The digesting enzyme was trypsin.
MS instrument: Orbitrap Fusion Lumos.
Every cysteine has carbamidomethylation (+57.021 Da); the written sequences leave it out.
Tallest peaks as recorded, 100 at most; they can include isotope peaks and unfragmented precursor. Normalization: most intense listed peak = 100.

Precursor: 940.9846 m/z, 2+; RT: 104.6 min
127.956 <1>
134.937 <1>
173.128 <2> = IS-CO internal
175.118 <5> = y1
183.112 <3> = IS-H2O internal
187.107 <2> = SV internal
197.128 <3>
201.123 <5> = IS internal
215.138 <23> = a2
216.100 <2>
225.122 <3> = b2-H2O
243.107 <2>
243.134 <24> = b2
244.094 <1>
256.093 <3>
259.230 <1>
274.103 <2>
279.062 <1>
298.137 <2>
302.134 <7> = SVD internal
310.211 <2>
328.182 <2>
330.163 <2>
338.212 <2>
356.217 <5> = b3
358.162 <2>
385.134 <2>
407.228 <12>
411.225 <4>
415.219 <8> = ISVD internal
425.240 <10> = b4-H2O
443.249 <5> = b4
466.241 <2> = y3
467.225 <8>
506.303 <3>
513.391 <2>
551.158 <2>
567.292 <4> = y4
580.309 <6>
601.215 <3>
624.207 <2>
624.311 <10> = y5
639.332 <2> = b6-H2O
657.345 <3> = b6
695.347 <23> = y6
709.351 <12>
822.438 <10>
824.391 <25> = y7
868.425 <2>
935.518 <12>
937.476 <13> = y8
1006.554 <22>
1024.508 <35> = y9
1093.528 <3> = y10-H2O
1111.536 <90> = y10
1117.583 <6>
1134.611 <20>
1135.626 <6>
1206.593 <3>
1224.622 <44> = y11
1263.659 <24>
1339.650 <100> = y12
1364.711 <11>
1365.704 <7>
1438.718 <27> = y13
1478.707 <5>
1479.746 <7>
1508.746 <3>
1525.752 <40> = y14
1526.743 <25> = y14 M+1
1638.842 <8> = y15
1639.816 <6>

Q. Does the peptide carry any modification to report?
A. Modifications to report: none.

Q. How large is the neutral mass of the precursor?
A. Subtract 1.00728 from the m/z and multiply the result by 2: 1879.955 Da.

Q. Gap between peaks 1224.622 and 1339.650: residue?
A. Taking the difference yields 115.028, in agreement with aspartate (D), residue mass 115.027.

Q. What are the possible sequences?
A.
* EIISVDISSLEAGTQYR [confident]
Probable co-eluting peptide: DGTENTEQALLEIYER (2+), giving b3 274.103, y3 467.225, y4 580.309, y5 709.351, y6 822.438, y7 935.518, y8 1006.554, y9 1134.611, y10 1263.659, y11 1364.711